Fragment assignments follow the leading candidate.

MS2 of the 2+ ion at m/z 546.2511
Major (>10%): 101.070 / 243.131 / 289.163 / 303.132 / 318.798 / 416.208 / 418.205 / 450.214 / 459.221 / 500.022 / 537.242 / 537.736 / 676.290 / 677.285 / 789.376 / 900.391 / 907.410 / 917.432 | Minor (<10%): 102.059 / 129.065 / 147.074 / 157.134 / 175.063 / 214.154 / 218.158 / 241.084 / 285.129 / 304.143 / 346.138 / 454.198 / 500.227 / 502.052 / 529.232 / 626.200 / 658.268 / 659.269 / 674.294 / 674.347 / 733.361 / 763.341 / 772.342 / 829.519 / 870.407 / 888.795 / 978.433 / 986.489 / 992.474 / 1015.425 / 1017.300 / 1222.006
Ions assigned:
y(2) +NR	289.163
y(3) +E	418.205
y(5) +EE	676.290
y(6) +L	789.376
y(7) +Q	917.432
y(7)++	459.221
b(3) +SSQ	303.132
b(6) +LEE	674.294
y(4)-H2O	529.232
y(5)-NH3	659.269
y(6)-NH3	772.342
y(7)-H2O++	450.214
a(2)	147.074
parent-H2O++	537.242
parent-NH3++	537.736
Q immonium	101.070
Candidates:
#1 SSQLEEENR (0.99)
Modifications: none
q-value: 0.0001
Observed mass: 1090.488 Da
Order taken from the database: N8-R9

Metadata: The sample comes from Actinidia chinensis. Sample details: material: extracellular vesicles from pollen; treatment: germinated pollen; medium: germination medium (10% sucrose, boric acid, calcium nitrate). Digested with trypsin. For these measurements the instrument was TripleTOF 6600.